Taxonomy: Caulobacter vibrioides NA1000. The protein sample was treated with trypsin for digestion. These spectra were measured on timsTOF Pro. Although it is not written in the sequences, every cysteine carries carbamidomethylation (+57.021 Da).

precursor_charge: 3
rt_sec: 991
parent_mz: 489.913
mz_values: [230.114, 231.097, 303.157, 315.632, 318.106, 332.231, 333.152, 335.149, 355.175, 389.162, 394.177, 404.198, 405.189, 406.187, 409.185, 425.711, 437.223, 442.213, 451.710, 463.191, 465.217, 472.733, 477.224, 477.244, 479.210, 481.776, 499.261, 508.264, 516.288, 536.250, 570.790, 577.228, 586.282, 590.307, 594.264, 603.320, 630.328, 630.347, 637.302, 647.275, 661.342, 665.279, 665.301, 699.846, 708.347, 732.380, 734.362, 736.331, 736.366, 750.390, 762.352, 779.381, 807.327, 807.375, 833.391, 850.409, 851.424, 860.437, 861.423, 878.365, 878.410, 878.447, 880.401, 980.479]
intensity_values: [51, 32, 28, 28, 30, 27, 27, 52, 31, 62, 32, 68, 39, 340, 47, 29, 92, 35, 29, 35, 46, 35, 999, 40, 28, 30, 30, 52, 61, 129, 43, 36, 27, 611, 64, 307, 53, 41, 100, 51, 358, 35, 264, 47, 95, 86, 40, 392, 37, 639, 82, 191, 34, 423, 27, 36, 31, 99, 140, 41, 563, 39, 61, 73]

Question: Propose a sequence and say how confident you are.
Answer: AGQAHAEAAALAACR
Est. probability: 90%
Close rivals: none found

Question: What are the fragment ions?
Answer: {"b(7)(2+)": 333.15, "y(2)": 335.15, "y(3)-NH3": 389.16, "y(3)": 406.19, "int. AHAE": 409.19, "a(5)": 437.22, "b(5)": 465.22, "y(4)": 477.22, "a(6)": 508.26, "b(6)": 536.25, "y(11)(2+)": 570.79, "y(5)": 590.31, "a(7)": 637.30, "y(6)": 661.34, "b(7)": 665.30, "y(7)": 732.38, "precursor(2+)": 734.36, "b(8)": 736.33, "a(9)": 779.38, "b(9)": 807.38, "a(10)": 850.41, "b(10)": 878.41}
Probable second peptide in the scan: TQFSNNIR [z=2] - b(2) 230.11, y(4) 516.29, y(5) 603.32, y(6) 750.39, y(7) 878.45